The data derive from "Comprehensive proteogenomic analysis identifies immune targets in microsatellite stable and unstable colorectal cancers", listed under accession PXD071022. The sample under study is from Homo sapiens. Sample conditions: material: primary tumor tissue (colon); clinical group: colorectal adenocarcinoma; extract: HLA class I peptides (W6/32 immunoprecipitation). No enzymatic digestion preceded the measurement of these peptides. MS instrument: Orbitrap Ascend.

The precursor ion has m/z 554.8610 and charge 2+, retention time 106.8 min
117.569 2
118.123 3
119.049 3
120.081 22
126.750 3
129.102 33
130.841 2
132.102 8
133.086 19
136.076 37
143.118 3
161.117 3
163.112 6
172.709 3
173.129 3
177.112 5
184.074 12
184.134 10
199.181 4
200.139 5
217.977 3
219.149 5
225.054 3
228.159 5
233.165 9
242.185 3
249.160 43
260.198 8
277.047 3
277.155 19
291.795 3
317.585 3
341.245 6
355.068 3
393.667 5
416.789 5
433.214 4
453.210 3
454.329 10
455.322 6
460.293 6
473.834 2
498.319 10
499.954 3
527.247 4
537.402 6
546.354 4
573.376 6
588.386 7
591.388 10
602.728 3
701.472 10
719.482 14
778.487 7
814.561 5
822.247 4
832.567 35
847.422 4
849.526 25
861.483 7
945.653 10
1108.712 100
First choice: YLIKFLAKL (0.99)
Precursor error: +1.7 ppm
Intensity explained: 58%
Backbone bonds with an ion: 7 of 8
From protein: Rho GTPase-activating protein 17 (ARHGAP17, Q68EM7)
Location: 377-385
Protein's organism: Homo sapiens
Measured neutral mass: 1107.707 Da
Assigned peaks:
mz,ion
120.08,F immonium
132.10,y_1
136.08,Y immonium
242.19,y_2-18
249.16,a_2
260.20,y_2
277.16,b_2
416.79,y_7^2
460.29,internal KFLA
546.35,precursor-17^2
591.39,y_5
719.48,y_6
778.49,b_6
832.57,y_7
849.53,b_7
945.65,y_8
1108.71,precursor